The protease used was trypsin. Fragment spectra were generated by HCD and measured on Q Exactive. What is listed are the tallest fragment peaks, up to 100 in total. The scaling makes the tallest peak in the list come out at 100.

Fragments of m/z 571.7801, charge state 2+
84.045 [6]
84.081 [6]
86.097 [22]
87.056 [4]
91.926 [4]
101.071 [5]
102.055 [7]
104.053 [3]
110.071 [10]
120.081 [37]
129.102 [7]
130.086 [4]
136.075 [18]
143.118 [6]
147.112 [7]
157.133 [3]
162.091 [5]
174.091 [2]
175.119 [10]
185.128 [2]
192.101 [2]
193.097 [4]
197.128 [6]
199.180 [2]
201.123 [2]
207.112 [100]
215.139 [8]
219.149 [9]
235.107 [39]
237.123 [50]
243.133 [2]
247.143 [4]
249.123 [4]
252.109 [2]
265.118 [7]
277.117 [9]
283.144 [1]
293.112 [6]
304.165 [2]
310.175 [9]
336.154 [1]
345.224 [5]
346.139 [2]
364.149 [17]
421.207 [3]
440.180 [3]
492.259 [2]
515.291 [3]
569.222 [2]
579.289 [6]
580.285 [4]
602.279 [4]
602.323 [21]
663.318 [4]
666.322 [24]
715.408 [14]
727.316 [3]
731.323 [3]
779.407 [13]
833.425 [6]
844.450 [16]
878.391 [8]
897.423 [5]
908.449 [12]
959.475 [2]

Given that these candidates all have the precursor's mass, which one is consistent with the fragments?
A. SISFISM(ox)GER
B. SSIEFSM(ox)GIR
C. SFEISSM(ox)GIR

Candidate C, SFEISSM(ox)GIR. b and y ions matched in the spectrum: 3 for A, 4 for B and 9 for C.

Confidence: 99%
Matched peaks: {"y1": 175.119, "y3": 345.224, "y4": 492.259, "y5": 579.289, "y6": 666.322, "y7": 779.407, "y8": 908.449, "b2": 235.107, "b3": 364.149, "y5-CH4SO": 515.291, "y6-CH4SO": 602.323, "y7-CH4SO": 715.408, "y8-CH4SO": 844.450, "b3-H2O": 346.139, "a2": 207.112, "a3": 336.154, "int. IS": 201.123, "int. EI-CO": 215.139, "int. EI": 243.133, "int. FE-CO": 249.123, "int. FE": 277.117, "imm(E-H2O)": 84.045, "imm(L/I)": 86.097, "imm(E)": 102.055, "imm(M)": 104.053, "imm(F)": 120.081}